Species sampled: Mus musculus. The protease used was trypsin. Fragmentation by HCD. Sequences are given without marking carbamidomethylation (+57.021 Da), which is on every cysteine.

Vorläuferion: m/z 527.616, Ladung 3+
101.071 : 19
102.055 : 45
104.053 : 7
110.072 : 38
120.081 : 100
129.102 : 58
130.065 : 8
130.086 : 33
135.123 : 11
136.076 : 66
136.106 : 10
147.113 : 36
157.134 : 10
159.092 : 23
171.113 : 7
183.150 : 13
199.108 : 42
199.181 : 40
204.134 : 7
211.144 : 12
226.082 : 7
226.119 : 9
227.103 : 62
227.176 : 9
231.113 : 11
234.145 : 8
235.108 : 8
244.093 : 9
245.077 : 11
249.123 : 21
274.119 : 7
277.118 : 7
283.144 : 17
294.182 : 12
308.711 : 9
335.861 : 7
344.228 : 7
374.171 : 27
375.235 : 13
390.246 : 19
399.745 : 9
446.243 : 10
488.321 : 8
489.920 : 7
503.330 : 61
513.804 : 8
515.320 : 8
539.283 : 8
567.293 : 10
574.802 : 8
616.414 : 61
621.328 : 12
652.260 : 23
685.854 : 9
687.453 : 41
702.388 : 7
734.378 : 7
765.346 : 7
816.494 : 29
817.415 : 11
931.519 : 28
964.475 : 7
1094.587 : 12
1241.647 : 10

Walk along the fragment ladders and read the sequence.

Precursor m/z 527.616, charge 3+, neutral mass 1579.826 Da.

With water plus a proton (19.018) as the starting point, the y ladder from the C-terminus reads:
y1 147.113: +128.095 = K
y2 234.145: +87.032 = S
y3 390.246: +156.101 = R
y4 503.330: +113.084 = L/I
y5 616.414: +113.084 = L/I
y6 687.453: +71.039 = A
y7 816.494: +129.041 = E
y8 931.519: +115.025 = D
y9 1094.587: +163.068 = Y
y10 1241.647: +147.060 = F
Gap between the last y ion and the whole peptide (MH+): 339.19 = residues left unassigned

The b ladder begins at 1.007 (a proton) and is read from the N-terminus:
b2 211.144: +210.137 = possibly L/I + P (order not shown)
b(n) 765.346: +554.202 = residues left unassigned

Across the two ladders, b 211.144 to the complement of y 1241.647: 129.05 = E

From these steps alone: (210.137 Da)EFYDEALLRSK. L is written for L/I.

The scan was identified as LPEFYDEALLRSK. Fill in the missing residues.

210.137: LP, 210.137 by calculation
Calculated mass 1579.825 Da; observed 1579.826 Da.

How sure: secure
Peak identities: 102.055 -> immonium E; 120.081 -> immonium F; 129.102 -> y1-H2O; 130.086 -> y1-NH3; 136.076 -> immonium Y; 147.113 -> y1; 183.150 -> a2; 199.108 -> internal PE-CO; 199.181 -> internal LL-CO; 211.144 -> b2; 227.103 -> internal PE; 227.176 -> internal LL; 234.145 -> y2; 245.077 -> internal DE; 249.123 -> internal EF-CO; 277.118 -> internal EF; 308.711 -> y5²⁺; 344.228 -> y6²⁺; 374.171 -> internal PEF; 390.246 -> y3; 399.745 -> y7-H2O²⁺; 489.920 -> y12³⁺; 503.330 -> y4; 539.283 -> y9-NH3²⁺; 616.414 -> y5; 621.328 -> y10²⁺; 652.260 -> internal PEFYD; 685.854 -> y11²⁺; 687.453 -> y6; 734.378 -> y12²⁺; 765.346 -> b6; 816.494 -> y7; 931.519 -> y8; 1094.587 -> y9; 1241.647 -> y10